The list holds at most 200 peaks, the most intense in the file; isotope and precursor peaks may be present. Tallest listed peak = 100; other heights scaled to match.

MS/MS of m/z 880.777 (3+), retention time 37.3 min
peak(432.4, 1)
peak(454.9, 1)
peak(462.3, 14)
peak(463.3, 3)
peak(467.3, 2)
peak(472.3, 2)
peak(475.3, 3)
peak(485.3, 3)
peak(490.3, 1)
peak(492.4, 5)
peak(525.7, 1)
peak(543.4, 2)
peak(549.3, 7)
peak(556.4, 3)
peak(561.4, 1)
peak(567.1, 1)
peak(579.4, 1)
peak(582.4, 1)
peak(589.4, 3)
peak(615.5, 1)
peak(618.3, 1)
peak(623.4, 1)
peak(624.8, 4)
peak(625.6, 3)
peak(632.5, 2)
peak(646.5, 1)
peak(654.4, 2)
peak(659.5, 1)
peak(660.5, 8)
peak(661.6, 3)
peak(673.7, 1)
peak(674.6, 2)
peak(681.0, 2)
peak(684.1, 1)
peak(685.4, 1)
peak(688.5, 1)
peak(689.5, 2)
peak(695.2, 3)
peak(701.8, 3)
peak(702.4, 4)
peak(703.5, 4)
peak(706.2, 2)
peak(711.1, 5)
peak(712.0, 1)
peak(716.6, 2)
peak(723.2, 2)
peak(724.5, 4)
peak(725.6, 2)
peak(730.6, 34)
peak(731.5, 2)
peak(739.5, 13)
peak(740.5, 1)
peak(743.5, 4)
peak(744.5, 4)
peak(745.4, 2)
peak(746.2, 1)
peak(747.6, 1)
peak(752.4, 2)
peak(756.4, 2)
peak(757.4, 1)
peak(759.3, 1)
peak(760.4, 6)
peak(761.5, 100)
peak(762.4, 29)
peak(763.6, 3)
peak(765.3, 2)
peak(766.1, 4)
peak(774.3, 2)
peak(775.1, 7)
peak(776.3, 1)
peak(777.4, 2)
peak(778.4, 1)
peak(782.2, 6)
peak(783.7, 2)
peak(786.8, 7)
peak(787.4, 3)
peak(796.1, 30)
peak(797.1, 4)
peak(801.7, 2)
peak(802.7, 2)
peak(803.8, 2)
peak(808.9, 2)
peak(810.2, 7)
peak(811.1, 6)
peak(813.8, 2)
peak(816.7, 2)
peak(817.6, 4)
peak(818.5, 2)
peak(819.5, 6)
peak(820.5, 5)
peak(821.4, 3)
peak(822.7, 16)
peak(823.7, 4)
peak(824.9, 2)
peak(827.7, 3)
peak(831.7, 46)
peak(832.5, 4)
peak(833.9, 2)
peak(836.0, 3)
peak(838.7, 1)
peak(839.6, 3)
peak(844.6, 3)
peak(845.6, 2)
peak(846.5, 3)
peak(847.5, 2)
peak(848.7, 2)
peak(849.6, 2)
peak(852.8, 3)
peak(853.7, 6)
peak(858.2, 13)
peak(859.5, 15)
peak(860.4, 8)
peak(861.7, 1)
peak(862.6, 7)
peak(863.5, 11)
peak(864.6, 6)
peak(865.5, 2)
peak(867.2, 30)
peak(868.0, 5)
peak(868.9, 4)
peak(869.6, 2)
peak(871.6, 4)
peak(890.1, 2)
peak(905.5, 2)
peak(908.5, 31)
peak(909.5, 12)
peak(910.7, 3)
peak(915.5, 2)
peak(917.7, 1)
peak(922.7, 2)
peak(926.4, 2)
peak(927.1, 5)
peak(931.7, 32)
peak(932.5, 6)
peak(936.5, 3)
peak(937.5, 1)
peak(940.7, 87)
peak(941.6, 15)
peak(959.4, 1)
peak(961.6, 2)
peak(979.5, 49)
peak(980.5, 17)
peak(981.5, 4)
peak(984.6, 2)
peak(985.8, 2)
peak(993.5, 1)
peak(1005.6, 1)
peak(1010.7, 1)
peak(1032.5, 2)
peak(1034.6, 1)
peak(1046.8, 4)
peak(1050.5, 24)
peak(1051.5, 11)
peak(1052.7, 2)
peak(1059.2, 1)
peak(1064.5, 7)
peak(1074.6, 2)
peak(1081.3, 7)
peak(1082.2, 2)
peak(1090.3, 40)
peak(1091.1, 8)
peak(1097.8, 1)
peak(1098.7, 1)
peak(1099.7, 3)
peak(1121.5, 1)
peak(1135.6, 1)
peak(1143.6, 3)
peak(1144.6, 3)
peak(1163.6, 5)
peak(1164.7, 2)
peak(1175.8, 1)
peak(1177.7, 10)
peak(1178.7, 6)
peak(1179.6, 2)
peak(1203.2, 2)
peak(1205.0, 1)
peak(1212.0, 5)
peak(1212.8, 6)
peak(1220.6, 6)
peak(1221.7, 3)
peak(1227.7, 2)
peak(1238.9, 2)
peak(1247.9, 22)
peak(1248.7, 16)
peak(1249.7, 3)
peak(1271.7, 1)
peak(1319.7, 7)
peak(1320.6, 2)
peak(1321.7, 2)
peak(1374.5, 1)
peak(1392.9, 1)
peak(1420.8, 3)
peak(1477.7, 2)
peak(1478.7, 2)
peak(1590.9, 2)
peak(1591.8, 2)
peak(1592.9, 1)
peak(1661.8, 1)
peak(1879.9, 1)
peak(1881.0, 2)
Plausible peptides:
- DVIIGHDWGAIAATGLAAM(ox)PDSPFAK | 0.99
Formula: C119H182N30O36S
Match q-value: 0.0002
Precursor neutral mass: 2639.309 Da
Peak identities:
mz,ion
462.3,y(4)
463.3,y(4)+i
549.3,y(5)
660.5,b(13)^2
730.6,b(15)-18^2
739.5,b(15)^2
761.5,y(7)
762.4,y(7)+i
796.1,b(16)^2
822.7,b(17)-18^2
831.7,b(17)^2
858.2,b(18)-18^2
867.2,b(18)^2
908.5,y(8)
909.5,y(8)+i
931.7,b(19)-18^2
936.5,b(8)
937.5,b(8)+i
940.7,b(19)^2
979.5,y(9)
980.5,y(9)+i
1050.5,y(10)
1051.5,y(10)+i
1064.5,b(10)
1090.3,b(22)^2
1163.6,y(11)
1164.7,y(11)+i
1177.7,b(11)
1178.7,b(11)+i
1220.6,y(12)
1221.7,y(12)+i
1247.9,b(25)^2
1319.7,b(13)
1320.6,b(13)+i
1321.7,y(13)
1420.8,b(14)
1477.7,b(15)
1478.7,b(15)+i
1590.9,b(16)
1591.8,b(16)+i

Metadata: The sample analysed here came from Mycobacterium tuberculosis variant bovis BCG. Sample conditions: strain: BCG; material: membrane vesicles; extract: SDS-PAGE in-gel tryptic digest. Proteolytic enzyme: trypsin. Instrument used: LTQ Orbitrap Velos Pro. Fragment masses are of low resolution, good to about 0.5 m/z.